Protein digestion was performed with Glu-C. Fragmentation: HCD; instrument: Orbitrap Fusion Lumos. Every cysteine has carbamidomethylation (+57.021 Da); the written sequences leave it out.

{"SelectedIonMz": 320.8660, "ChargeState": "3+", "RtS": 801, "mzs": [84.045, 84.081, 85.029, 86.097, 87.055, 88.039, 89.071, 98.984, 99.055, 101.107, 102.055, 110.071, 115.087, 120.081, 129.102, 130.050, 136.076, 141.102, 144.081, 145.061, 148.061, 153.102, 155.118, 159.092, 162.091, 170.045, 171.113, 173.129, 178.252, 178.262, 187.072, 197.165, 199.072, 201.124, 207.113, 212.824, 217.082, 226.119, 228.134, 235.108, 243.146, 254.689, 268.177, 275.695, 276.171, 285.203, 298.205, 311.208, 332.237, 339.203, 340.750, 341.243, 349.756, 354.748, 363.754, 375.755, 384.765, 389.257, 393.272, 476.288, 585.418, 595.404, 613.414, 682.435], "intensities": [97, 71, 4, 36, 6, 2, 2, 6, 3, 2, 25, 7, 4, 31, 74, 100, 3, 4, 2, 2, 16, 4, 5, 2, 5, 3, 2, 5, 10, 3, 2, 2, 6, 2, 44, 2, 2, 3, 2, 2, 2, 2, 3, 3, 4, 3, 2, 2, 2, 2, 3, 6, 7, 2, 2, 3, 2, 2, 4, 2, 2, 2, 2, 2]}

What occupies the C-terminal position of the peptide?
Glutamate (E).

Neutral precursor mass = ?
Result 959.576 Da; calc: (m/z − 1.00728) × 3.

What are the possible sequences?
1. KRKLSLSE, probability 95%

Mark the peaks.
130.050 (y1-H2O); 84.045 (E-H2O immonium); 84.081 (K-NH3 immonium); 86.097 (L/I immonium); 102.055 (E immonium); 148.061 (y1); 268.177 (b2-NH3); 285.203 (b2); 217.082 (y2-H2O); 298.205 (b5-H2O²⁺); 101.107 (a1); 354.748 (b6-H2O²⁺); 363.754 (b6²⁺); 585.418 (a5); 254.689 (b4-H2O²⁺); 613.414 (b5); 595.404 (b5-H2O)

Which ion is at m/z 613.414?
m/z 613.414 corresponds to b5, i.e. the first 5 residues (KRKLS), charge 1+.

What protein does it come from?
Cytokine-like nuclear factor N-PAC (GLYR1, Q49A26), residues 126 to 133.

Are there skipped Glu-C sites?
No, none.

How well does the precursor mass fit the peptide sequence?
The expected m/z is 320.8661, making the error -0.2 ppm.